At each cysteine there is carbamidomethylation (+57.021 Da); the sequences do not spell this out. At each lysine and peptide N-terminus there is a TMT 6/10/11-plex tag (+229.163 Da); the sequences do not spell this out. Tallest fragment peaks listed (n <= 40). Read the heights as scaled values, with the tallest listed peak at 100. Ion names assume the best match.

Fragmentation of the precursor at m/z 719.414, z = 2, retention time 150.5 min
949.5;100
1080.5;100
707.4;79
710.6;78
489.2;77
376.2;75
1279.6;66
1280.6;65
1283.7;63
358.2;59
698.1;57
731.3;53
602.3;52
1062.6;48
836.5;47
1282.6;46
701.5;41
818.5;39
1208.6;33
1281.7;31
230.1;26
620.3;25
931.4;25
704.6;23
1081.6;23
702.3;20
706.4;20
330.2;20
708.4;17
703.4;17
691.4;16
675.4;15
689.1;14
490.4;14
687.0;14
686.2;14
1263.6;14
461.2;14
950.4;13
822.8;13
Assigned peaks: y(1) +K 376.2, y(3) +MI 620.3, y(4) +S 707.4, y(5) +E 836.5, y(6) +L 949.5, y(7) +M 1080.5, b(1) +Q 358.2, b(3) +ML 602.3, b(4) +E 731.3, b(5) +S 818.5, b(7) +MI 1062.6, b(6)-H2O 931.4, a(1) 330.2, a(2) 461.2, b(2) or y(2) 489.2, precursor-H2O++ 710.6, y(4) M+1 708.4, y(6) M+1 950.4, y(7) M+1 1081.6
Candidate peptides:
- QMLESMIK	near certain
Modified residues: only the fixed ones
Monoisotopic mass: 1436.8137 Da
Explained intensity: 60%
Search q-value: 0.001
Taxon: Mus musculus
Neutral mass: 1436.813 Da
Stretches of unproven order: M6-I7

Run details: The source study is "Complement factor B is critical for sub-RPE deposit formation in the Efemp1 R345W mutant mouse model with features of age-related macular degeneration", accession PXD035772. Species of origin: Mus musculus. Digestion was done with trypsin. Instrument: Orbitrap Fusion Lumos (fragmentation by CID). Fragment m/z values are accurate only to about 0.5.